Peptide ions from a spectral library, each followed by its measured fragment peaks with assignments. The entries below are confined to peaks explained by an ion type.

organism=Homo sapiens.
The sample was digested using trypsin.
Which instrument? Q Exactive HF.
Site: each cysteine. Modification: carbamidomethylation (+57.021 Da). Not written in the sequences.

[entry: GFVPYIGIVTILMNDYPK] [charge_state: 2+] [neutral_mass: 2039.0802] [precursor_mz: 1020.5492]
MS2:
    120.08/10 Imm-F
    129.10/3 y1-H2O
    136.08/11 Imm-Y
    147.11/3 y1
    177.10/27 a2
    197.13/3 internal VP
    205.10/42 b2
    226.15/4 y2-H2O
    233.13/82 internal PY-CO
    244.17/29 y2
    261.12/100 internal PY
    270.18/3 internal GIV
    304.17/9 b3
    328.22/3 internal TIL
    360.19/3 internal VPY
    361.12/3 internal MND
    371.23/3 internal GIVT
    374.21/27 internal PYI
    383.27/2 internal IGIV
    407.23/16 y3
    431.23/36 internal PYIG
    474.20/6 internal LMND
    522.25/8 y4
    544.31/21 internal PYIGI
    636.30/16 y5
    643.38/14 internal PYIGIV
    649.37/3 a6
    677.36/6 b6
    767.34/16 y6
    880.43/19 y7
    993.50/10 y8
    1094.56/30 y9
    1193.63/34 y10
    1306.70/8 y11
    1346.71/2 y12-NH3
    1363.73/39 y12
    1476.81/13 y13
    1639.88/3 y14
    1736.91/6 y15
    1737.91/10 y15 13C
$$$$
Confidence: confident

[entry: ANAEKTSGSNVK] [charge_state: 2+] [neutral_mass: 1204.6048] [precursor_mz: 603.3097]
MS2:
    129.10/78 y1-H2O
    130.09/16 y1-NH3
    147.11/25 y1
    186.09/100 b2
    246.18/15 y2
    257.12/23 b3
    591.31/18 y6
    692.35/61 y7
    820.45/28 y8
    949.49/22 y9
$$$$
Confidence: confident